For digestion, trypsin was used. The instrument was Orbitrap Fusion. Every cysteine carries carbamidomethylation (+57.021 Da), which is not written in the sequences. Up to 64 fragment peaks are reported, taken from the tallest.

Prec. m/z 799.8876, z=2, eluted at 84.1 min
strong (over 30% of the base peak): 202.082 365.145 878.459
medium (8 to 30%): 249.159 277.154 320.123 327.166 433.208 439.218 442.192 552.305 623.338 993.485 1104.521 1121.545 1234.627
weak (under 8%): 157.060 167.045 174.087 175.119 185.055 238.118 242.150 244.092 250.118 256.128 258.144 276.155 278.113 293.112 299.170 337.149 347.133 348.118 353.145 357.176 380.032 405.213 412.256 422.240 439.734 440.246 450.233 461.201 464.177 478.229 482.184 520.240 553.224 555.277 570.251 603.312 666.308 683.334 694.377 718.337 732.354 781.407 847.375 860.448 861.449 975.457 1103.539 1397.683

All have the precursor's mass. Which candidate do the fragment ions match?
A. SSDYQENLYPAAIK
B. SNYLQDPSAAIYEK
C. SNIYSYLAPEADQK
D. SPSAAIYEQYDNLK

Best fit: B

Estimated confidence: 0.99
Interpreted peaks: [(174.087, "a2+"), (185.055, "b2-NH3+"), (202.082, "b2+"), (238.118, "int. PSA-H2O"), (242.150, "int. LQ"), (244.092, "int. QD"), (249.159, "int. YL-CO"), (250.118, "int. NY-CO"), (256.128, "int. PSA"), (258.144, "y2-H2O+"), (276.155, "y2+"), (277.154, "int. YL"), (278.113, "int. NY"), (293.112, "int. YE"), (327.166, "int. PSAA"), (337.149, "a3+"), (347.133, "b3-H2O+"), (348.118, "b3-NH3+"), (357.176, "int. LQD"), (365.145, "b3+"), (405.213, "int. YLQ"), (439.218, "y3+"), (439.734, "y8++"), (440.246, "int. PSAAI"), (450.233, "a4+"), (461.201, "b4-NH3+"), (478.229, "b4+"), (520.240, "int. YLQD"), (552.305, "y4+"), (603.312, "int. PSAAIY"), (623.338, "y5+"), (694.377, "y6+"), (781.407, "y7+"), (860.448, "y8-H2O+"), (861.449, "y8-H2O+ 13C"), (878.459, "y8+"), (993.485, "y9+"), (1103.539, "y10-H2O+"), (1104.521, "y10-NH3+"), (1121.545, "y10+"), (1234.627, "y11+"), (1397.683, "y12+")]